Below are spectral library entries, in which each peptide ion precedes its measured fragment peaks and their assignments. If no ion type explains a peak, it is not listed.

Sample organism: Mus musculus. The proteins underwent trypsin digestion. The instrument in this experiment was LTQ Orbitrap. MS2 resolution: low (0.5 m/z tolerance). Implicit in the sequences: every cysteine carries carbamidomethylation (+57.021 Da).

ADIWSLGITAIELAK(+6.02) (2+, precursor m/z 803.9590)
466.41  26.0 y4 | 579.49  16.9 y5 | 650.44  35.4 y6 | 668.36  28.5 b6-H2O | 725.35  8.2 b7-H2O
751.56  76.8 y7 | 752.49  10.3 y7 iso1 | 794.87  47.4 prec-H2O²⁺ | 856.30  44.5 b8 | 864.56  16.9 y8
921.59  100.0 y9 | 922.71  35.5 y9 iso1 | 939.41  11.5 b9-H2O | 957.50  27.8 b9 | 958.57  15.0 b9 iso1
1028.56  11.8 b10
Match probability: 99%

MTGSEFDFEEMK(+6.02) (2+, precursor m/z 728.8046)
413.39  3.9 y3 | 488.25  5.5 b5-H2O | 542.52  5.8 y4 | 635.33  5.6 b6-H2O | 663.34  13.1 y11²⁺
671.35  4.1 y5-H2O | 689.41  13.3 y5 | 719.70  100.0 prec-H2O²⁺ | 750.36  4.8 b7-H2O | 804.29  17.2 y6
951.56  30.7 y7 | 1080.42  13.6 y8 | 1167.52  6.5 y9 | 1224.65  40.2 y10 | 1325.70  7.6 y11
Match probability: 99%

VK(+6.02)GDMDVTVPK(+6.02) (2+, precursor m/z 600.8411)
234.28  7.7 b2 | 250.25  19.3 y2 | 331.32  6.2 y3-H2O | 406.10  6.5 b4 | 537.27  7.3 b5
549.30  17.2 y5 | 551.19  51.3 y10²⁺ | 591.85  72.4 prec-H2O²⁺ | 652.31  11.2 b6 | 664.28  6.4 y6
751.31  5.3 b7 | 795.30  11.0 y7 | 852.37  6.6 b8 | 910.43  6.8 y8 | 933.31  10.0 b9-H2O
951.38  63.9 b9 | 967.40  100.0 y9 | 968.27  7.2 y9 iso1 | 1048.37  5.5 b10
Match probability: 99%

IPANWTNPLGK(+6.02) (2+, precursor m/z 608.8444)
420.24  9.0 y4 | 534.27  7.4 y5 | 543.47  11.7 y10-H2O²⁺ | 552.20  100.0 y10²⁺ | 565.16  8.3 b5-NH3
599.58  21.1 prec-H2O²⁺ | 635.38  18.3 y6 | 636.48  1.8 y6 iso1 | 780.21  2.0 b7-NH3 | 797.30  7.0 b7
821.26  13.8 y7 | 822.10  1.5 y7 iso1 | 935.42  17.0 y8 | 936.51  1.5 y8 iso1 | 1006.52  16.4 y9
1007.44  6.5 b9 | 1008.50  1.3 b9 iso1 | 1103.42  5.4 y10
Match probability: 99%